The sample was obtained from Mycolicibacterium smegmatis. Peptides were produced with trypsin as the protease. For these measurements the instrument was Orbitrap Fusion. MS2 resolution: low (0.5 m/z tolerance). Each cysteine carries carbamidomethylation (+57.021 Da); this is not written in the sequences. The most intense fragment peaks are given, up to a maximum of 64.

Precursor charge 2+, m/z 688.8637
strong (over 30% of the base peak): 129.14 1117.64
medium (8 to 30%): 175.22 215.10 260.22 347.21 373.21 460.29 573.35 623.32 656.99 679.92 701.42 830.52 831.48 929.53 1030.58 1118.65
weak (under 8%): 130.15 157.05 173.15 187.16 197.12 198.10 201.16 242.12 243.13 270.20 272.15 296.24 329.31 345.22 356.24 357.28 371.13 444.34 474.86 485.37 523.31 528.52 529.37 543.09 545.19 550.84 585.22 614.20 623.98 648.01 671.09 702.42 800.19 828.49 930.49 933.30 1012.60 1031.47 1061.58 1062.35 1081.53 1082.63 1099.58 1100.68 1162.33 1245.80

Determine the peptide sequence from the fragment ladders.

Converting the precursor at m/z 688.8637 (2+) to neutral mass gives 1375.713 Da.

Series: y; read from: C-terminus; start: water plus a proton (19.018):
y1 175.22: +156.20 = R
y3 373.21: +197.99 = perhaps P + T, or V + V (order unknown)
y4 460.29: +87.08 = S
y5 573.35: +113.06 = L/I
y6 701.42: +128.07 = K/Q
y7 830.52: +129.10 = E
y8 929.53: +99.01 = V
y9 1030.58: +101.05 = T
y10 1117.64: +87.06 = S
y11 1245.80: +128.16 = K/Q
Last y ion to whole peptide (MH+): 130.92 = M

b-ion series, N-terminus onward, starting at 1.007 (a proton):
b2 260.22: +259.21 = perhaps C(+57.02) + V, or K/Q + M (order unknown)
b3 347.21: +86.99 = S

Together the steps give M(K/Q)STVE(K/Q)LS<197.99>R, with each open stretch written as its mass. Any L could be I.

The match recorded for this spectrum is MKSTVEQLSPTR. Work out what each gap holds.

Gap 197.99 -> PT (198.100)
Its calculated mass is 1375.713 Da, and the precursor gives 1375.713.

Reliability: 0.99
Fragment annotation:
  175.22 y1
  373.21 y3
  460.29 y4
  573.35 y5
  701.42 y6
  830.52 y7
  929.53 y8
  1030.58 y9
  1117.64 y10
  1245.80 y11
  623.32 y11^2+
  260.22 b2
  347.21 b3
  157.05 y1-H2O
  356.24 y3-NH3
  1012.60 y9-H2O
  1099.58 y10-H2O
  1100.68 y10-NH3
  242.12 b2-H2O
  243.13 b2-NH3
  329.31 b3-H2O
  679.92 parent-H2O^2+
  702.42 y6 iso1
  831.48 y7 iso1
  930.49 y8 iso1
  1031.47 y9 iso1
  1118.65 y10 iso1